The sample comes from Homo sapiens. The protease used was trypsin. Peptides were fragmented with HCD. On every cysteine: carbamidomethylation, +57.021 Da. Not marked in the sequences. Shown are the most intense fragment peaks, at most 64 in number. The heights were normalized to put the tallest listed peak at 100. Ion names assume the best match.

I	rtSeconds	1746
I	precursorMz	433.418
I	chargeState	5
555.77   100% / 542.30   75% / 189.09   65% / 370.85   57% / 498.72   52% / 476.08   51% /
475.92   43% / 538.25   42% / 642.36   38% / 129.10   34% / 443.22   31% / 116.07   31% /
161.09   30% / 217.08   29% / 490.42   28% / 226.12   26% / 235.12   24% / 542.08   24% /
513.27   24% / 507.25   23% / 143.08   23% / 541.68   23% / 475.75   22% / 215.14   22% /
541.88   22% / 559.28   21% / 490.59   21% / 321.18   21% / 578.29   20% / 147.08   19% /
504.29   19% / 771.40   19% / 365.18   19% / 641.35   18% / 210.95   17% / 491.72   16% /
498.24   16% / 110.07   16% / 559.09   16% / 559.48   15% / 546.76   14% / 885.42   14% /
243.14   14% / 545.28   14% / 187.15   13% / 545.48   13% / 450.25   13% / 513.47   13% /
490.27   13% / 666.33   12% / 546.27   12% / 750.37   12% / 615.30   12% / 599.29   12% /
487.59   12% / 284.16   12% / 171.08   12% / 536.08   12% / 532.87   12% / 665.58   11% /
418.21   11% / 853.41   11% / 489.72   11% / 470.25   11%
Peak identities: y9++ 555.77 | b2 189.09 | y9+++ 370.85 | y1-H2O 129.10 | y7++ 443.22 | a2 161.09 | y8++ 507.25 | y5++ 321.18 | y15+++ 578.29 | y4 504.29 | y5 641.35 | y8-H2O++ 498.24 | immonium H 110.07 | y9-H2O++ 546.76 | y7 885.42 | y10++ 599.29 | b3-H2O 284.16 | b2-H2O 171.08 | b8-H2O++ 418.21 | b8 853.41
Best hit: STLEPHSTLSPQEDHSNRK
Conf.: almost certain
Modifications: none
Chemical formula: C89H143N29O34
Share of listed intensity explained: 35%
Backbone bonds with an ion: 9 of 18
Neutral mass: 2162.054 Da
Residues the ladder does not order: S1-T2, L3-E4, P5-T8, E13-D14, S16-K19